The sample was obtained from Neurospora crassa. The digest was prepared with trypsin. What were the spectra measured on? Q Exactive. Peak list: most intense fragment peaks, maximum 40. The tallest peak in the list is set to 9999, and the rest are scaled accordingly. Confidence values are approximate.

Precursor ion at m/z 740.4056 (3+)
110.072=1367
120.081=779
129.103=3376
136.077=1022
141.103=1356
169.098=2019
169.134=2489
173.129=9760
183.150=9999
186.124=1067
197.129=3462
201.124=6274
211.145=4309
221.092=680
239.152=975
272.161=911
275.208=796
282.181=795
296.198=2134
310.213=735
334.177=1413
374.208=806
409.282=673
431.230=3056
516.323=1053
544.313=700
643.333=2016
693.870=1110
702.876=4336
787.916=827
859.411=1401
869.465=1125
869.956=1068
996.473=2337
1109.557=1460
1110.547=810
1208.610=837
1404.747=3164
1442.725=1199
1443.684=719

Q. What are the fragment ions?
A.
275.208	y2
643.333	y5
859.411	y7
996.473	y8
1109.557	y9
1208.610	y10
1404.747	y12
702.876	y12++
869.465	y15++
201.124	b2
272.161	b3
129.103	y1-H2O
693.870	y12-H2O++
173.129	a2
141.103	AP-CO internal
169.098	AP internal
169.134	PV-CO internal
183.150	PI-CO internal
197.129	PV internal
211.145	PI internal
221.092	YG internal
282.181	IAP internal
296.198	PVV internal
310.213	IPV internal
334.177	IYG internal
374.208	PIY internal
409.282	IPVV internal
431.230	PIYG internal
544.313	PIYGI internal
110.072	imm. H
136.077	imm. Y

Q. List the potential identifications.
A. SIAPIYGIPVVLHTDHC[Carbamidomethyl]AKK 0.99

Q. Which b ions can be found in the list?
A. b2 and b3.

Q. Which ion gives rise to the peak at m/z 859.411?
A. The peak at m/z 859.411 is y7: the last 7 residues (TDHCAKK), charge 1+.

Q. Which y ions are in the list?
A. y2, y5, y7, y8, y9, y10, y12 and y15.